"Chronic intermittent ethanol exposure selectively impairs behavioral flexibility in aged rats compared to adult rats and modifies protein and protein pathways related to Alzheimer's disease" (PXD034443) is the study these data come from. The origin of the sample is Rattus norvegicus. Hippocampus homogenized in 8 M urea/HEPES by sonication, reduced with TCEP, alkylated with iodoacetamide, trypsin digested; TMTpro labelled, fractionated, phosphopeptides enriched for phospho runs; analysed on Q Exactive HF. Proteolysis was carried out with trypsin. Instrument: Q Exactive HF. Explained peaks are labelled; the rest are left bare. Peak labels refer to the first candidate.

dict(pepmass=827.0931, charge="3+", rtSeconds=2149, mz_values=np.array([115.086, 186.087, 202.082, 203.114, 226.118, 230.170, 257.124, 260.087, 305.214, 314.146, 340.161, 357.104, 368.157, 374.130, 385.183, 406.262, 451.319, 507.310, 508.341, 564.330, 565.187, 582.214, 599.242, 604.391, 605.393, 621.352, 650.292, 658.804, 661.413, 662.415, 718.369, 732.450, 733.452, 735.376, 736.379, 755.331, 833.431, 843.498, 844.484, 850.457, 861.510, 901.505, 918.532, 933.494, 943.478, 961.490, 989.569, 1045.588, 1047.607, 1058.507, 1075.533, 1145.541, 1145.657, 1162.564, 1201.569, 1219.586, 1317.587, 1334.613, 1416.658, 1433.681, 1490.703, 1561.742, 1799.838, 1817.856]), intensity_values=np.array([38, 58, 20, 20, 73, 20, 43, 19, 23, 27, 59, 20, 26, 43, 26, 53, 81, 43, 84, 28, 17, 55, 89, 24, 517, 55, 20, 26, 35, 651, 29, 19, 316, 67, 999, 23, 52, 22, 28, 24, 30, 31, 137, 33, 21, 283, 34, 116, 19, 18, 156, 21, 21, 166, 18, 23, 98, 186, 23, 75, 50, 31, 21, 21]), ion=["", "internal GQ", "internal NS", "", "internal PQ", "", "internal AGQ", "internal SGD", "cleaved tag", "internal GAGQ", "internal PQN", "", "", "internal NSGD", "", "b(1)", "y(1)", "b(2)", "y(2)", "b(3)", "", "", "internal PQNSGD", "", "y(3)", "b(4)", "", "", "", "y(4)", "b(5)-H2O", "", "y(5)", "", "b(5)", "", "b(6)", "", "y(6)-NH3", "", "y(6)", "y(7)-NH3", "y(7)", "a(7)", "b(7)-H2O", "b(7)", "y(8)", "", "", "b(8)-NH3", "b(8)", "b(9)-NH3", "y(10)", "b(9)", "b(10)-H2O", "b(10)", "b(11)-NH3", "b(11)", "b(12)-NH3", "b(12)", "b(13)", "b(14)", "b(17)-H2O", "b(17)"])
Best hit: (+304.21)-TTGGDPQNSGDVGAGQAGPGK(+304.21)
Certainty: firm
Modified residues: a TMTpro tag on the N-terminus and a TMTpro tag on K21; Theoretical neutral mass: 2478.2596 Da; Precursor neutral mass: 2478.257 Da